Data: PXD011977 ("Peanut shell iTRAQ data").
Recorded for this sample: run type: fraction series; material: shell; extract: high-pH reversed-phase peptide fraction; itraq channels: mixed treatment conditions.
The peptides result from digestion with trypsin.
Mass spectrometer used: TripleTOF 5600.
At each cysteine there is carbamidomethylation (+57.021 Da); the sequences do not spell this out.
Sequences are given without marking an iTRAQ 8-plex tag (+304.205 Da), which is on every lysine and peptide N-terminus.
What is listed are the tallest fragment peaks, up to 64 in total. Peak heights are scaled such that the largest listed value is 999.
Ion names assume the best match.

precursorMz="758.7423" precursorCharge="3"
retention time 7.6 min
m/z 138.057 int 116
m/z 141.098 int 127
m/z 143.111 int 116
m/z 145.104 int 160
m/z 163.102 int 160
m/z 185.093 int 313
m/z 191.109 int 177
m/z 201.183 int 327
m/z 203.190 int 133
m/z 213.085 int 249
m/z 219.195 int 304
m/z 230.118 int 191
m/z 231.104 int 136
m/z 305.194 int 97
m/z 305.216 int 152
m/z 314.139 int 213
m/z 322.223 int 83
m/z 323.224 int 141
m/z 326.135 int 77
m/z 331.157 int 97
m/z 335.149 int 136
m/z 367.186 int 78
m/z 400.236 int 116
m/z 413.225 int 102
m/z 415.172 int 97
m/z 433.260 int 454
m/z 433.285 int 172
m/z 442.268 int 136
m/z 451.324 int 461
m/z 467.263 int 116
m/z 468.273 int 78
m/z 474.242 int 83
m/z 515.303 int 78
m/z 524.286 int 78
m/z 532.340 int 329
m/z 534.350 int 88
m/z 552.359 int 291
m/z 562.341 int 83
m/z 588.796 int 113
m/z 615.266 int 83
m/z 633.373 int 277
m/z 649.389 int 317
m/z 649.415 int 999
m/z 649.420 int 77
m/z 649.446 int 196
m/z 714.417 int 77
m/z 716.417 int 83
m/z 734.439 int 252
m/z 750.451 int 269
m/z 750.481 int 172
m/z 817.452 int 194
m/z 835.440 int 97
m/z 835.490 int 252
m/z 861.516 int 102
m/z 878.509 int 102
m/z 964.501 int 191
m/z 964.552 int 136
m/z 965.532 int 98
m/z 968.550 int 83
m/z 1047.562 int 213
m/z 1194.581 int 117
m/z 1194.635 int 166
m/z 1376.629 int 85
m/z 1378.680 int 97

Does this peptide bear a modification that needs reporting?
No modifications to list.

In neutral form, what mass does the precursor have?
2273.205 Da, from (m/z − 1.00728) × 3.

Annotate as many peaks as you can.
* 451.324 = y1
* 552.359 = y2
* 649.420 = y3
* 750.481 = y4
* 878.509 = y5
* 532.340 = b2
* 734.439 = b4
* 835.490 = b5
* 1194.635 = b8
* 534.350 = y2-H2O
* 861.516 = y5-NH3
* 515.303 = b2-NH3
* 716.417 = b4-H2O
* 1047.562 = b7-H2O
* 1378.680 = b10-H2O
* 305.216 = intact tag

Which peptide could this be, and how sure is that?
{"QVTTTETETTQTPTK": "99%"}